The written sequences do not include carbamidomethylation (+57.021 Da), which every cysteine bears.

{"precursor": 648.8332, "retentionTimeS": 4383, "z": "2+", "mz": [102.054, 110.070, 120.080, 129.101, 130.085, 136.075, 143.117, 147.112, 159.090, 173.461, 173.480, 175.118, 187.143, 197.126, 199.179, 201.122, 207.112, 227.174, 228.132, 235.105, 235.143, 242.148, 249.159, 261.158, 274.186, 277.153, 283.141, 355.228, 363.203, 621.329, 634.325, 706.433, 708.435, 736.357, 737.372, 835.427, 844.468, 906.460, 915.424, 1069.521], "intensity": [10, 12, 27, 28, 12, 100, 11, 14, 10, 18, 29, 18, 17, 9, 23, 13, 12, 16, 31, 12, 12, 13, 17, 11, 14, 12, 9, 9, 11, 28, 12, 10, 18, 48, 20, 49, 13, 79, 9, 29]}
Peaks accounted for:
y1 +R: 175.118
y2 +V: 274.186
y5 +AFE: 621.329
y6 +D: 736.357
y7 +V: 835.427
y8 +A: 906.460
y9 +Y: 1069.521
b3 +GGL: 228.132
int. YA-CO: 207.112
int. YA: 235.105
int. LY-CO: 249.159
int. LY: 277.153
imm(E): 102.054
imm(F): 120.080
imm(Y): 136.075
Proposed sequence: GGLYAVDAFEVR (0.99)
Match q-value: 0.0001 | Observed mass: 1295.652 Da | Stretches of unproven order: G1-L3, A8-E10

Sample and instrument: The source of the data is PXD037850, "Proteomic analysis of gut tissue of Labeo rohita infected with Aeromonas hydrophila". The sample was obtained from Labeo rohita. Experimental condition: material: intestine tissue; treatment: vehicle (PBS injection); time: 48 hours post infection. Protein digestion was performed with trypsin. The measurements used Orbitrap Fusion as the mass spectrometer and HCD for fragmentation.